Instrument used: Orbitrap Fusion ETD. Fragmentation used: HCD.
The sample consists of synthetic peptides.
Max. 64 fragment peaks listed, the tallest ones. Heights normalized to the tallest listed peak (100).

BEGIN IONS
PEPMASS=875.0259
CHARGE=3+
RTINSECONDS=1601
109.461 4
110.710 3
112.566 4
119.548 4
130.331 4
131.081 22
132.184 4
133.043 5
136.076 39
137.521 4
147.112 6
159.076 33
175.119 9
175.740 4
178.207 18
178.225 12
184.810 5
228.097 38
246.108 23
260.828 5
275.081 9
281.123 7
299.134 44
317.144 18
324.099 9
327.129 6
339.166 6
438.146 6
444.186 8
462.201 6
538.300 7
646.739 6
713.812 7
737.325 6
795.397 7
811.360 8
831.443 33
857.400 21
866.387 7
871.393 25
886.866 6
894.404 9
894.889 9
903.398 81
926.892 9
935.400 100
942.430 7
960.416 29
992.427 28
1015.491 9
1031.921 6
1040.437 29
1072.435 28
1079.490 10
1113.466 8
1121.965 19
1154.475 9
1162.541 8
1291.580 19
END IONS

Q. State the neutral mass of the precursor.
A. Evaluating 3 × (m/z − 1.00728) gives 2622.056 Da.

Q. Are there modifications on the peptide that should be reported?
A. Yes, this peptide carries carbamidomethylation on C6, oxidation on M14 and oxidation on M16.

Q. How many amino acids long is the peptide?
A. Residues: 22.

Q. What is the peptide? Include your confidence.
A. SASAYC(+57.02)NPSMQAEM(+15.99)HM(+15.99)EQSLYR - 90% / SASAYC(+57.02)NPSM(+15.99)QAEMHM(+15.99)EQSLYR - 10%

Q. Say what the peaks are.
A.
935.400,y15++
903.398,y15-CH4SO++
299.134,b4-H2O
136.076,immonium Y
228.097,b3-H2O
159.076,b2
960.416,y16-CH4SO++
1040.437,y17-CH4SO++
992.427,y16++
1072.435,y17++
246.108,b3
131.081,a2
1291.580,y10-CH4SO
317.144,b4
1079.490,y8
275.081,internal C(+57.02)N
175.119,y1
324.099,internal YC(+57.02)
926.892,y15-NH3++
1015.491,y8-CH4SO
1162.541,y9-CH4SO
444.186,internal PSMQ
942.430,y7
713.812,y11++
538.300,y4
795.397,y6
438.146,internal YC(+57.02)N
886.866,y14++
462.201,b5-H2O
133.043,immonium C(cam)

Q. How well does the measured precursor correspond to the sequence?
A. The calculated m/z equals 875.0275; accordingly, the error equals -1.9 ppm.

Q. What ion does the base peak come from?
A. Identity of m/z 935.400: y15++ - the last 15 residues (PSMQAEMHMEQSLYR), charge 2+.